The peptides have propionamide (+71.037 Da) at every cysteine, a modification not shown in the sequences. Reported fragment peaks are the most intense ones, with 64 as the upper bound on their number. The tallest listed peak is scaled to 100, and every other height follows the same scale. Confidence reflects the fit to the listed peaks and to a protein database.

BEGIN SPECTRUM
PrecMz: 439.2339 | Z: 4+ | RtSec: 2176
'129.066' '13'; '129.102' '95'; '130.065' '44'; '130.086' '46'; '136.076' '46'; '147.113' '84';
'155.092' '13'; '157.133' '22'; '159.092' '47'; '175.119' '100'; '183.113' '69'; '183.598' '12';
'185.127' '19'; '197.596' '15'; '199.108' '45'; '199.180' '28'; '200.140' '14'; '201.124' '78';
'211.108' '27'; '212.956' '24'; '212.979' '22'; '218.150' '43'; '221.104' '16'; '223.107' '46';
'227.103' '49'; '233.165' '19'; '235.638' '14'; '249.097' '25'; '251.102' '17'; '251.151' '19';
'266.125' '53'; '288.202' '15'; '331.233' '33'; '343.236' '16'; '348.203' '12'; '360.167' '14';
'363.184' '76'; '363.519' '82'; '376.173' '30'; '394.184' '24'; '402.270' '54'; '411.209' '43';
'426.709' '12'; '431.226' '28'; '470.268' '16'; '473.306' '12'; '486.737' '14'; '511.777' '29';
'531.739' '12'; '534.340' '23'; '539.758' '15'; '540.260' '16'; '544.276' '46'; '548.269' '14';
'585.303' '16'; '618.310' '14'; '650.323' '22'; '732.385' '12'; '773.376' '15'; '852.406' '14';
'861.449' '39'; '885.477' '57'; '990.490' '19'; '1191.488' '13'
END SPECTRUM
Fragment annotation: y1-H2O (129.102), y1-NH3 (130.086), y1 (147.113), imm(W) (159.092), b3++ (197.596), y2-H2O (200.140), y2-NH3 (201.124), y2 (218.150), b2-NH3 (249.097), b2 (266.125), y3 (331.233), int PLH (348.203), b3-H2O (376.173), b3 (394.184), y4 (402.270), b7-NH3++ (426.709), y5 (473.306), y9++ (511.777), b9-NH3++ (539.758), b9-NH3++ 13C (540.260), b9++ (548.269), b6 (732.385), b7-NH3 (852.406), y8 (885.477)
First choice: HQQQPLHPEWAALAK
Probability correct: 0.99
Alternatives: nothing close
Formula: C80H120N24O21
Precursor mass error: +0.3 ppm
Share of listed intensity explained: 41%
Source protein: Methylmalonyl-CoA mutase, mitochondrial (MMUT, Q9GK13)
Protein positions: 34-48
Species: Bos taurus
Neutral mass: 1752.906 Da

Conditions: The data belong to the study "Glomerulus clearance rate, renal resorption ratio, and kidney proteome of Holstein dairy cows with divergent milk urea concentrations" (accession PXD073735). The sample is from Bos taurus. Sample conditions: strain: German Holstein; material: kidney cortex and medulla; medium: total mixed ration, 15% crude protein. Proteins were digested with trypsin. Acquisition was done on Q Exactive HF.